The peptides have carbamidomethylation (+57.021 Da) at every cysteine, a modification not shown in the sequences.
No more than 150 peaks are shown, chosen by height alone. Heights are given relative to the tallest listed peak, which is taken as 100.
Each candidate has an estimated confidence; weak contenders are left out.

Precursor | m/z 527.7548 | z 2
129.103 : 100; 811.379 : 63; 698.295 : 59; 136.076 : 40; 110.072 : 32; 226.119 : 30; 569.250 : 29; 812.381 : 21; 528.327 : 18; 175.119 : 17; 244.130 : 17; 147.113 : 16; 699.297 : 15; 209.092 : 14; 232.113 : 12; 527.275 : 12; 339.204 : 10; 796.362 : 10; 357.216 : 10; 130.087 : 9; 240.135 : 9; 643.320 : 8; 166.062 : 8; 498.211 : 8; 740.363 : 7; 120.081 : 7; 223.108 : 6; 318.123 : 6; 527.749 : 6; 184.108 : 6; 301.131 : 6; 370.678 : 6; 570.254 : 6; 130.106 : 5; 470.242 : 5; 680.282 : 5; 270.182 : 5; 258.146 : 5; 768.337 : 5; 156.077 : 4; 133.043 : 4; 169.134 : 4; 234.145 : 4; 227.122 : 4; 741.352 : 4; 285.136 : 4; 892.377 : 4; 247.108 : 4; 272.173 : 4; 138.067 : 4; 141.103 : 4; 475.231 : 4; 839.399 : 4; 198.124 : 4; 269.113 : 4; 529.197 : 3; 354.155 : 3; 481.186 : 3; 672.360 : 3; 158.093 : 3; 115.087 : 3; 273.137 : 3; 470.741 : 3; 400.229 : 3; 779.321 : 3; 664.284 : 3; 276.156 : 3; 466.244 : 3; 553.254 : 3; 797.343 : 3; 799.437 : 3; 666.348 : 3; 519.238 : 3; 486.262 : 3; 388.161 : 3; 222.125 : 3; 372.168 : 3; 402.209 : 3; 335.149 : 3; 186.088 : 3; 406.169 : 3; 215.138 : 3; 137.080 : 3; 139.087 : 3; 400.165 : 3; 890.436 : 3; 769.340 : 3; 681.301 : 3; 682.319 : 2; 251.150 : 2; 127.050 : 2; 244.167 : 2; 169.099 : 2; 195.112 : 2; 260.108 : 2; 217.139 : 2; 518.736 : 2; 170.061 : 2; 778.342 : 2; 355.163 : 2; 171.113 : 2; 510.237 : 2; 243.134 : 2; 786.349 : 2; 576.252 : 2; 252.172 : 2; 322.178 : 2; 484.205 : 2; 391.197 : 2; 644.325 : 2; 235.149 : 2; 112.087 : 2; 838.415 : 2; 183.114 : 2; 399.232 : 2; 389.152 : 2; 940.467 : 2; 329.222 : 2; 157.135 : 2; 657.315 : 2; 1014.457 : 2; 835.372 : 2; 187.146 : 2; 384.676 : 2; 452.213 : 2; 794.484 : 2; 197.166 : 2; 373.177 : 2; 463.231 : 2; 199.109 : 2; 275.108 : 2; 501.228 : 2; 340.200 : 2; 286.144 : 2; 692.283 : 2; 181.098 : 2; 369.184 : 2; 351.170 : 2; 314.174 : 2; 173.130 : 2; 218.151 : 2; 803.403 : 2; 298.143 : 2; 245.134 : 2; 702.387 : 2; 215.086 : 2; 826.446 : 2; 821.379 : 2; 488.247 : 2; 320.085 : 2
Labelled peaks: y1 +R at 175.119, y2 +C at 335.149, y3 +Y at 498.211, y4 +A at 569.250, y5 +E at 698.295, y6 +L at 811.379, y7^2+ +K at 470.242, b2 +DK at 244.130, b3 +L at 357.216, b4 +E at 486.262, y1-NH3 at 158.093, y2-NH3 at 318.123, y3-NH3 at 481.186, y5-H2O at 680.282, b2-H2O at 226.119, b3-H2O at 339.204, a3 at 329.222, precursor-NH3^2+ at 519.238, internal LE-CO at 215.138, internal LE at 243.134, internal LEA at 314.174, imm. R-NH3 at 112.087, imm. C(cam) at 133.043, imm. Y at 136.076, imm. Y isotope at 137.080, b2-H2O isotope at 227.122, b2 isotope at 245.134, y7^2+ isotope at 470.741, y4 isotope at 570.254, y5 isotope at 699.297, y6 isotope at 812.381
Ranking: {"DKLEAYCR": 0.99}
Modifications: only the fixed ones | Molecular formula: C44H71N13O15S | Theoretical neutral mass: 1053.4913 Da | Error: +3.5 ppm | Explained intensity: 41% | Backbone bonds with an ion: 7 of 7 | Measured neutral mass: 1053.495 Da

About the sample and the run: The analysed material came from Bombyx mori. Conditions of this sample: material: whole animal; time: pupa, day 3 post-pupation; stage: pupa. Proteins were digested with trypsin. Recorded with HCD fragmentation (instrument: Orbitrap Exploris 480).